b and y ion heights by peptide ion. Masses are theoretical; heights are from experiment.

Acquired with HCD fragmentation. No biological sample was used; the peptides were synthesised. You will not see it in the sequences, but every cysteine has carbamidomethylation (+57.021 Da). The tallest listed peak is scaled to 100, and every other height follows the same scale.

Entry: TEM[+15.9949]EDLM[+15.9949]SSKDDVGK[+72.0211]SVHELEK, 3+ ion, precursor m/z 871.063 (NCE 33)
147.113 (Intensität 38) [y1];
231.098 (Intensität 76) [b2];
276.155 (Intensität 21) [y2];
378.133 (Intensität 24) [b3];
389.239 (Intensität 32) [y3];
518.282 (Intensität 43) [y4];
549.793 (Intensität 18) [y9^2];
599.327 (Intensität 19) [y10^2];
622.202 (Intensität 14) [b5];
655.341 (Intensität 66) [y5];
754.409 (Intensität 29) [y6];
821.918 (Intensität 32) [y14^2];
841.441 (Intensität 100) [y7];
865.434 (Intensität 44) [y15^2];
938.951 (Intensität 52) [y16^2];
995.494 (Intensität 30) [y17^2];
1041.557 (Intensität 21) [y8];
1053.007 (Intensität 32) [y18^2];
1098.579 (Intensität 99) [y9];
1117.528 (Intensität 30) [y19^2];
1191.046 (Intensität 19) [y20^2];
1197.647 (Intensität 32) [y10];
1312.674 (Intensität 18) [y11];
1427.701 (Intensität 32) [y12]

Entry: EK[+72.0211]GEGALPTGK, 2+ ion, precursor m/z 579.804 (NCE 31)
147.113 (Intensität 28) [y1];
204.134 (Intensität 13) [y2];
305.182 (Intensität 8) [y3];
330.166 (Intensität 4) [b2];
387.187 (Intensität 12) [b3];
402.235 (Intensität 100) [y4];
415.224 (Intensität 3) [y9^2];
506.751 (Intensität 2) [b10^2];
515.282 (Intensität 15) [y10^2];
515.319 (Intensität 12) [y5];
573.251 (Intensität 1) [b5];
586.356 (Intensität 5) [y6];
643.377 (Intensität 21) [y7];
829.441 (Intensität 52) [y9];
854.425 (Intensität 2) [b8];
1029.557 (Intensität 2) [y10]

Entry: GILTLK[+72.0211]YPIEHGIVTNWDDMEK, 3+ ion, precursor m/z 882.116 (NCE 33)
147.113 (Intensität 17) [y1];
171.113 (Intensität 65) [b2];
276.155 (Intensität 22) [y2];
284.197 (Intensität 31) [b3];
385.245 (Intensität 35) [b4];
407.196 (Intensität 25) [y3];
498.329 (Intensität 10) [b5];
522.223 (Intensität 29) [y4];
637.250 (Intensität 20) [y5];
698.445 (Intensität 4) [b6];
722.830 (Intensität 22) [y12^2];
787.351 (Intensität 7) [y13^2];
823.329 (Intensität 16) [y6];
843.893 (Intensität 4) [y14^2];
892.420 (Intensität 100) [y15^2];
937.372 (Intensität 20) [y7];
973.951 (Intensität 72) [y16^2];
1038.420 (Intensität 48) [y8];
1074.009 (Intensität 26) [y17^2];
1130.551 (Intensität 19) [y18^2];
1137.488 (Intensität 50) [y9];
1181.075 (Intensität 11) [y19^2];
1237.617 (Intensität 3) [y20^2];
1250.572 (Intensität 21) [y10];
1307.594 (Intensität 54) [y11];
1444.653 (Intensität 36) [y12];
1573.695 (Intensität 20) [y13];
1686.779 (Intensität 7) [y14];
1783.832 (Intensität 30) [y15]

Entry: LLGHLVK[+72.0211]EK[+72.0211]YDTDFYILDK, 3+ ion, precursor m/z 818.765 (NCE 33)
147.113 (Intensität 38) [y1];
227.175 (Intensität 12) [b2];
262.140 (Intensität 63) [y2];
375.224 (Intensität 91) [y3];
421.256 (Intensität 50) [b4];
488.308 (Intensität 65) [y4];
534.340 (Intensität 64) [b5];
581.845 (Intensität 15) [b9^2];
633.408 (Intensität 86) [b6];
651.371 (Intensität 35) [y5];
798.440 (Intensität 37) [y6];
833.524 (Intensität 76) [b7];
913.467 (Intensität 36) [y7];
962.567 (Intensität 100) [b8];
1014.514 (Intensität 57) [y8];
1129.541 (Intensität 95) [y9];
1162.683 (Intensität 54) [b9];
1292.604 (Intensität 68) [y10];
1325.746 (Intensität 12) [b10];
1492.721 (Intensität 8) [y11]

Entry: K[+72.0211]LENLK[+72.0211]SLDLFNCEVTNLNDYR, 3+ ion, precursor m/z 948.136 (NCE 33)
175.119 (Intensität 27) [y1];
314.207 (Intensität 23) [b2];
338.182 (Intensität 92) [y2];
435.750 (Intensität 8) [b6^2];
443.250 (Intensität 15) [b3];
448.217 (Intensität 4) [y7^2];
453.209 (Intensität 10) [y3];
479.266 (Intensität 6) [b7^2];
557.293 (Intensität 14) [b4];
567.252 (Intensität 28) [y4];
593.322 (Intensität 4) [b9^2];
670.377 (Intensität 48) [b5];
680.336 (Intensität 23) [y5];
794.379 (Intensität 42) [y6];
870.493 (Intensität 27) [b6];
895.427 (Intensität 100) [y7];
924.956 (Intensität 47) [b14^2];
957.525 (Intensität 6) [b7];
994.495 (Intensität 59) [y8];
1025.014 (Intensität 8) [b16^2];
1070.609 (Intensität 5) [b8];
1123.538 (Intensität 32) [y9];
1185.636 (Intensität 28) [b9];
1298.720 (Intensität 8) [b10]